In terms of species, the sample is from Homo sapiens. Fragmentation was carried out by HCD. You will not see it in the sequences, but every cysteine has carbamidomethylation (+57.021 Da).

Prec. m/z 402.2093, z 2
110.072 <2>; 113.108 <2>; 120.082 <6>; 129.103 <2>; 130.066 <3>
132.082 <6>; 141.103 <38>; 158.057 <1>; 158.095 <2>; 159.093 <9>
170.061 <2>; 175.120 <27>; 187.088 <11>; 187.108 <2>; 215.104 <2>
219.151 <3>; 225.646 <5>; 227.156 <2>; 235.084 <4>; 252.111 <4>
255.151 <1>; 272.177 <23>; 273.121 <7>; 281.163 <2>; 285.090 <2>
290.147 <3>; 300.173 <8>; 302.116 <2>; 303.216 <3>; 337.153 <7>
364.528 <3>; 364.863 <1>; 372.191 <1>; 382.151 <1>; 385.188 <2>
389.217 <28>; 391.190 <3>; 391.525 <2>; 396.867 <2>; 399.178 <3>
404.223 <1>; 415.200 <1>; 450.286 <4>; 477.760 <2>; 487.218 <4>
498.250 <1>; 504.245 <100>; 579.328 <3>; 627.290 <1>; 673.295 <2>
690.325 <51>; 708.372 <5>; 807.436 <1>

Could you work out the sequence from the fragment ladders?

In neutral form, the 2+ precursor at m/z 402.2093 has a mass of 802.404 Da.

y series, read from the C-terminus, starting from water plus a proton (19.018):
y1 175.120: +156.102 = R
y2 290.147: +115.027 = D
y3 389.217: +99.070 = V
y4 504.245: +115.028 = D
y5 690.325: +186.080 = W
MH+ minus the last y ion: 113.09 = L/I

Beginning at a proton (1.007), read the b ions from the N-terminus:
b2 300.173: +299.166 = a gap that may be L/I + W (this step gives no order)
b3 415.200: +115.027 = D
Subtract the last b ion from the whole peptide (MH+, less water): 370.20 = a gap of unknown composition

LWDVDR, calculated mass 802.397 Da, is the peptide that was matched. The mass differences alone cannot distinguish L from I.

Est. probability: 0.99
Annotated peaks: 158.095 = y1-NH3 | 159.093 = imm W | 175.120 = y1 | 187.108 = internal DV-CO | 215.104 = internal DV | 272.177 = a2 | 273.121 = y2-NH3 | 290.147 = y2 | 300.173 = b2 | 302.116 = internal WD | 337.153 = y5-NH3^2 | 372.191 = y3-NH3 | 389.217 = y3 | 415.200 = b3 | 487.218 = y4-NH3 | 504.245 = y4 | 673.295 = y5-NH3 | 690.325 = y5